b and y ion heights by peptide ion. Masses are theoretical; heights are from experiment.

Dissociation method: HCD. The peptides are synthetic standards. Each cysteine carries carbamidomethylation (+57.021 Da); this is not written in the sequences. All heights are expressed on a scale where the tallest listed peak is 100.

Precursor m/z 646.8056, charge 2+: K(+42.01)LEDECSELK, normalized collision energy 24
147.113 8 y1
260.197 9 y2
284.197 45 b2
389.239 2 y3
413.239 16 b3
476.271 5 y4
528.266 6 b4
636.302 10 y5
657.309 3 b5
765.345 10 y6
817.340 2 b6
880.372 29 y7
904.372 1 b7
1009.414 100 y8
1033.414 4 b8
1122.498 17 y9
1146.498 3 b9

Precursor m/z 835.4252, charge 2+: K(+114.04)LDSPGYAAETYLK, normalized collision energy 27
147.113 9 y1
260.197 12 y2
356.229 31 b2
423.260 6 y3
471.256 33 b3
473.735 2 b8²⁺
509.254 2 b9²⁺
524.308 15 y4
558.288 37 b4
624.299 3 b11²⁺
653.350 8 y5
655.341 3 b5
705.830 1 b12²⁺
712.362 2 b6
724.388 11 y6
795.425 15 y7
875.426 8 b7
946.463 6 b8
958.488 5 y8
1015.509 13 y9
1017.500 4 b9
1112.562 100 y10
1146.543 6 b10
1199.594 47 y11
1247.590 5 b11
1314.621 82 y12
1410.654 6 b12
1427.705 13 y13
1523.738 3 b13

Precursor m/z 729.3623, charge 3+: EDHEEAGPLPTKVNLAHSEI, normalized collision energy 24
261.145 13 y2
348.177 31 y3
382.136 25 b3
433.170 33 b8²⁺
485.235 50 y4
511.178 31 b4
556.273 15 y5
604.835 100 y11²⁺
640.221 19 b5
702.344 40 b13²⁺
738.414 37 y14²⁺
768.279 44 b7
773.933 54 y15²⁺
783.400 33 y7
815.907 19 b15²⁺
838.454 38 y16²⁺
851.426 40 b16²⁺
882.468 44 y8
902.976 48 y17²⁺
919.955 62 b17²⁺
963.471 21 b18²⁺
971.505 19 y18²⁺
978.416 92 b9
1208.663 40 y11

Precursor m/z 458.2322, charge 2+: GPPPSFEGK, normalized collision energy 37
147.113 10 y1
155.081 88 b2
204.134 21 y2
252.134 7 b3
332.669 4 y6²⁺
333.177 13 y3
381.195 6 y7²⁺
429.721 1 y8²⁺
480.245 15 y4
567.277 16 y5
664.330 59 y6
761.383 100 y7